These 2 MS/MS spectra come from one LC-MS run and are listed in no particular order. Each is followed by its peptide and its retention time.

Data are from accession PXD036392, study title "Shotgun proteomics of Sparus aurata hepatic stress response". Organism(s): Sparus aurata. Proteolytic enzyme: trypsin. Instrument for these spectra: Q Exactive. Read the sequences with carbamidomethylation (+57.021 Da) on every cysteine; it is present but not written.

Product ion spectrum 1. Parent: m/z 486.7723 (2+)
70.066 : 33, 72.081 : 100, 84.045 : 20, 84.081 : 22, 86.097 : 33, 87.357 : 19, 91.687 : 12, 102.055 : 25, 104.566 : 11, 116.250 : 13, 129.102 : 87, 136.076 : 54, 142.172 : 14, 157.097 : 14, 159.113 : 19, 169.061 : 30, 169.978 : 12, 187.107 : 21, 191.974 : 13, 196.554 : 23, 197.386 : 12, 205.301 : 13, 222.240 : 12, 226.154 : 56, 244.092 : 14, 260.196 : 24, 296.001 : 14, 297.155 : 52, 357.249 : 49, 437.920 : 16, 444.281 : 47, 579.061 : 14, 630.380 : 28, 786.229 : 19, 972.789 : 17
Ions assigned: y_2 (260.20) | y_3 (357.25) | y_4 (444.28) | y_6 (630.38) | b_3 (244.09) | b_2-H2O (169.06) | a_1 (102.06) | immonium P (70.07) | immonium V (72.08) | immonium E-H2O (84.05) | immonium K-NH3 (84.08) | immonium L/I (86.10)
Interpretation: EGGVSVSPKL
Probability: 0.99
Other candidates: none found
Elution time: 46.1 minutes

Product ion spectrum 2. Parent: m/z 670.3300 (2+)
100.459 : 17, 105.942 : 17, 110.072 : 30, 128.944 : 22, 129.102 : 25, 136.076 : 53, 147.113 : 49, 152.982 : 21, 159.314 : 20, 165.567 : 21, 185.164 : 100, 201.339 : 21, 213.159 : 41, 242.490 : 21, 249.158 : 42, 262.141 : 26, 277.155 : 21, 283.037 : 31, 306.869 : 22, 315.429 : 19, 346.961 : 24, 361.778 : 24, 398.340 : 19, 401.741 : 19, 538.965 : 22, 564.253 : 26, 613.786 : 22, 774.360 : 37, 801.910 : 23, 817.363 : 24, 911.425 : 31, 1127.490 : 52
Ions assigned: y_1 (147.11) | y_2 (262.14) | y_6 (774.36) | y_7 (911.43) | y_9 (1127.49) | y_9(2+) (564.25) | y_10(2+) (613.79) | b_2 (213.16) | y_1-H2O (129.10) | a_2 (185.16) | immonium H (110.07) | immonium Y (136.08)
Interpretation: IVSEHYTTFDK
Probability: 0.99
Other candidates: none found
Elution time: 33.8 minutes